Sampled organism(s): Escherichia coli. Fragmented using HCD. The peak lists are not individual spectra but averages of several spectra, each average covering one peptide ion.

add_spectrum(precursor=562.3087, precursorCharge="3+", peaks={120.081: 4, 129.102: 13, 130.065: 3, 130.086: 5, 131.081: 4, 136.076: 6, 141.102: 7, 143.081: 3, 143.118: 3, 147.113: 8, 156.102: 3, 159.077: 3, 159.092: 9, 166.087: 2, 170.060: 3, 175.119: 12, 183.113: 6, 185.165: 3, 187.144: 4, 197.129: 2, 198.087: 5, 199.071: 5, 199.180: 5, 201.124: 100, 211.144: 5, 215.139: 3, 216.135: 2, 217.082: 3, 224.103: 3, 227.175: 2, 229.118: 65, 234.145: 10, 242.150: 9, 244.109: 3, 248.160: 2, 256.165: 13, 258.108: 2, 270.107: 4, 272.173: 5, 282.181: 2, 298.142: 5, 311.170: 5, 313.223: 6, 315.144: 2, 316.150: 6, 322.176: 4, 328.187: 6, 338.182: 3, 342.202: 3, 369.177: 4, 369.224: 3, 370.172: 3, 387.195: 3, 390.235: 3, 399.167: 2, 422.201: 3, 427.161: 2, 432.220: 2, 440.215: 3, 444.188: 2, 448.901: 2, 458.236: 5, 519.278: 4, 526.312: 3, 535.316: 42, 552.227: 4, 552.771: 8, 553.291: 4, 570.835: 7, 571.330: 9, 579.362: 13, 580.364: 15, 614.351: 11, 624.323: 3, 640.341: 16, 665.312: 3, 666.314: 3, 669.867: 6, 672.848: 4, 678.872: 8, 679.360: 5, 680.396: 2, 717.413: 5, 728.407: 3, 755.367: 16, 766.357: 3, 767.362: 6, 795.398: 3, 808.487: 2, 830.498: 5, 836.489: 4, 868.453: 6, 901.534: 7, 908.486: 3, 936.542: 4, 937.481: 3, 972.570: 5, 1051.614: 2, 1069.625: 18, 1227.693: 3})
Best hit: DLVESAPAALK(+71.04)EGVSK
Posterior probability: 90%
Next best: none found
Mods: propionamide on K11 | Chemical formula: C73H125N19O26 | Bonds covered: 7 of 15 | Protein match: Large ribosomal subunit protein bL12 (rplL, P0A7K2) | Position in protein: 86-101 | Stretches of unproven order: D1-L2, E4-S5, A6-K11, G13-V14
Annotation: 147.113 y1, 234.145 y2, 390.235 y4, 519.278 y5, 571.330 y11++, 229.118 b2, 328.187 b3, 129.102 y1-H2O, 130.086 y1-NH3, 216.135 y2-H2O, 201.124 a2, 256.165 internal AAL, 298.142 internal VES-H2O, 311.170 internal APAA, 316.150 internal VES, 342.202 internal LVE